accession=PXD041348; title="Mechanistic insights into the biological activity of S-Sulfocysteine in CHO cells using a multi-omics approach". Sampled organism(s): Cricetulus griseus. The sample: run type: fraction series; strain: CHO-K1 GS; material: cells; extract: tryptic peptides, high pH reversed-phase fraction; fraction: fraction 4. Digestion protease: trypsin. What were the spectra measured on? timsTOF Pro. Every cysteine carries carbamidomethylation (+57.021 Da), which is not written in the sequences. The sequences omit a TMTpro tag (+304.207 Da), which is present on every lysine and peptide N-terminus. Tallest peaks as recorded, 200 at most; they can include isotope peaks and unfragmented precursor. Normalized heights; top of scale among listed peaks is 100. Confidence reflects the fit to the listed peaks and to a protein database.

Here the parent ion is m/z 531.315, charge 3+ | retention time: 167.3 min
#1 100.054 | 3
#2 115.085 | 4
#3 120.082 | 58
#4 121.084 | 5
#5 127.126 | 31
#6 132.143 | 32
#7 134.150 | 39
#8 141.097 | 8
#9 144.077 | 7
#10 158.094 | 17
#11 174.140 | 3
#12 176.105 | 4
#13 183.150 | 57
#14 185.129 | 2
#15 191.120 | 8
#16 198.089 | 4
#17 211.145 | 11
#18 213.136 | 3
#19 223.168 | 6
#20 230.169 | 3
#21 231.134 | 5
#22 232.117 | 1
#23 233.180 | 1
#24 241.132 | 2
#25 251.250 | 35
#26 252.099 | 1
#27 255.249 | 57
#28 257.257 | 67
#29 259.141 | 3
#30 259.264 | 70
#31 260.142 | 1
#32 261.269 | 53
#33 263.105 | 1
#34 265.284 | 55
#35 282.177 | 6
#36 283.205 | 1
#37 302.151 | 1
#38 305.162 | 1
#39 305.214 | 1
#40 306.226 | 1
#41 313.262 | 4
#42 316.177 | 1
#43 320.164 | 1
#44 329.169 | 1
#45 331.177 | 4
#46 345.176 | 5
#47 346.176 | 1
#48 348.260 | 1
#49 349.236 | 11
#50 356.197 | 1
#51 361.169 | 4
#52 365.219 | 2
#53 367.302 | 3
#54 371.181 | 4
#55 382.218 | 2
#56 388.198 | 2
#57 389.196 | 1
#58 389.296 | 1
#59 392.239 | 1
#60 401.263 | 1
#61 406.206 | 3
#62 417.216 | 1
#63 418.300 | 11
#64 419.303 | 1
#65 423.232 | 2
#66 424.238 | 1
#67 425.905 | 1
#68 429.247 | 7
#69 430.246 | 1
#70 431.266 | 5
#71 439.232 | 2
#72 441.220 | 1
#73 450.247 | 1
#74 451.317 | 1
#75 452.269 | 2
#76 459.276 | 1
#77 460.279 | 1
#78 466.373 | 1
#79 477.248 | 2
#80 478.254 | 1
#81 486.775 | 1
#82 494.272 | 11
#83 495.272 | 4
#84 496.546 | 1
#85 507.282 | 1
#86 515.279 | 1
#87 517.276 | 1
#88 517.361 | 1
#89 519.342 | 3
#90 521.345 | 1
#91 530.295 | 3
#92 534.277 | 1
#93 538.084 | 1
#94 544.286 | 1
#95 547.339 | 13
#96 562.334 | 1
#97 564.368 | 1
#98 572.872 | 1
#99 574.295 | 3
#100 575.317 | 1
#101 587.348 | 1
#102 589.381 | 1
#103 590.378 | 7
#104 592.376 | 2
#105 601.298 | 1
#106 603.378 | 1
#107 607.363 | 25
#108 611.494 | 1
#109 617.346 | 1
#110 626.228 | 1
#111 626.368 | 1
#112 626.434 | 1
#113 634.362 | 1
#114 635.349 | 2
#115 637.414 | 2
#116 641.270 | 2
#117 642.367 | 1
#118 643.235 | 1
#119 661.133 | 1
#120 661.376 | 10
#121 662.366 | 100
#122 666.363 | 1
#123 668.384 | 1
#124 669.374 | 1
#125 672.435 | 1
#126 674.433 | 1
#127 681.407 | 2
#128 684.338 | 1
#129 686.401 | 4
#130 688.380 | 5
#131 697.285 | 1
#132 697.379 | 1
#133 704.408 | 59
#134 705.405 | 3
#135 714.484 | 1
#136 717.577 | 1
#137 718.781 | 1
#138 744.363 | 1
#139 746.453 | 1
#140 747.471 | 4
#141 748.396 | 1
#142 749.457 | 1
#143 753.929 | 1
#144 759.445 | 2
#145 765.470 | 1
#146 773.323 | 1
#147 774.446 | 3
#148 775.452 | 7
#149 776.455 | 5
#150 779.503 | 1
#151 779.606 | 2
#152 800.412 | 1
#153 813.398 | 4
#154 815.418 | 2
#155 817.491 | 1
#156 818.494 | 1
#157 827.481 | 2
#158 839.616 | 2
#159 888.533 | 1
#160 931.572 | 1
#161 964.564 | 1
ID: LEDILPLAFTR, almost certain, 99%
Bond coverage: 7 of 10
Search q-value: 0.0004
Species: Cricetulus griseus
Residues the ladder does not order: P6-L7, F9-R11
Marked peaks: {"120.082": "imm F", "121.084": "imm F M+1", "127.126": "tag reporter", "132.143": "tag reporter", "134.150": "tag reporter", "158.094": "y_1-NH3", "259.141": "y_2-NH3", "260.142": "y_2-NH3 M+1", "305.214": "whole tag", "406.206": "y_3-NH3", "418.300": "b_1", "419.303": "b_1 M+1", "423.232": "y_3", "424.238": "y_3 M+1", "429.247": "int(PLAF)", "430.246": "int(PLAF) M+1", "477.248": "y_4-NH3", "478.254": "y_4-NH3 M+1", "494.272": "y_4", "495.272": "y_4 M+1", "519.342": "a_2", "530.295": "int(PLAFT)", "547.339": "b_2", "662.366": "b_3", "686.401": "y_6-H2O", "704.408": "y_6", "705.405": "y_6 M+1", "775.452": "b_4", "776.455": "b_4 M+1", "817.491": "y_7", "818.494": "y_7 M+1", "888.533": "b_5"}